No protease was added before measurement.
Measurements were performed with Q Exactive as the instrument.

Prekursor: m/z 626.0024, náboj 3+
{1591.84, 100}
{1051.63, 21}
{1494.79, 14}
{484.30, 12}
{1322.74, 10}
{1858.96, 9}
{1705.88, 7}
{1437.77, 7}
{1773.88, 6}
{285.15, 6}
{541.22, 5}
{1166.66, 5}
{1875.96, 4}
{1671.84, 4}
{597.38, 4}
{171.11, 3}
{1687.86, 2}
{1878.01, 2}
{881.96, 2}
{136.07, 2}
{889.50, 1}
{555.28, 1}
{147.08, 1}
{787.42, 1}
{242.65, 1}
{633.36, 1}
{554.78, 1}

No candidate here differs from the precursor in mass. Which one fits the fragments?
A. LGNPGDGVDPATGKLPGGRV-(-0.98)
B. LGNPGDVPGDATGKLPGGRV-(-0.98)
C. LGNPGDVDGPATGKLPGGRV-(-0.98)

LGNPGDGVDPATGKLPGGRV-(-0.98), listed as A. The b and y ion matches total 14 for A, 11 for B and 12 for C.

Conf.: 0.90
Matched peaks: b_2 = 171.11, y_5++ = 242.65, b_3 = 285.15, y_5 = 484.30, internal PGDGVD = 541.22, y_6 = 597.38, y_13++ = 633.36, y_17-H2O++ = 787.42, y_19++ = 881.96, y_11 = 1051.63, y_12 = 1166.66, y_14 = 1322.74, y_15 = 1437.77, y_16 = 1494.79, y_17 = 1591.84, y_18 = 1705.88